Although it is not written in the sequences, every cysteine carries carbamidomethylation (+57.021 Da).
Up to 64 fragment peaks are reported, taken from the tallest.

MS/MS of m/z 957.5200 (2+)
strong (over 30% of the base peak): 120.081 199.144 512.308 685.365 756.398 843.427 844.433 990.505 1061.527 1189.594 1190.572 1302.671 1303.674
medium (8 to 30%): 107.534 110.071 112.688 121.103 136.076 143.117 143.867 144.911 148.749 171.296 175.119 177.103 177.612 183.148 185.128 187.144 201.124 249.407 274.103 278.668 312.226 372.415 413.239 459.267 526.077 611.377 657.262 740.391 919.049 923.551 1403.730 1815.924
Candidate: VVLAEVIQAFSAPENAVR as its M+1 isotope (likely, 70%); or VVLAEVIQ[Deamidated]AFSAPENAVR (long shot, 20%)
Either deamidation, or the instrument picked a heavier isotope.
Species: Homo sapiens | Neutral mass: 1913.025 Da (M+1 peak)
Ions assigned (top candidate):
175.119	y1 +R
459.267	y4 +NAV
685.365	y6 +PE
756.398	y7 +A
843.427	y8 +S
990.505	y9 +F
1061.527	y10 +A
1189.594	y11 +Q
1302.671	y12 +I
199.144	b2 +VV
312.226	b3 +L
512.308	b5 +AE
611.377	b6 +V
923.551	b9 +IQA
185.128	int. LA
413.239	int. VLAE
120.081	immonium F
844.433	y8 M+1
1303.674	y12 M+1

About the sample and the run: Organism of origin: Homo sapiens. Sample details: material: formalin-fixed paraffin-embedded tumor tissue; clinical group: diffuse large B-cell lymphoma; mixed: patient tumor and super-SILAC cell line standard; extract: tryptic peptides, strong anion exchange fractionation. Proteolytic enzyme: trypsin. Note that fragmentation was by HCD.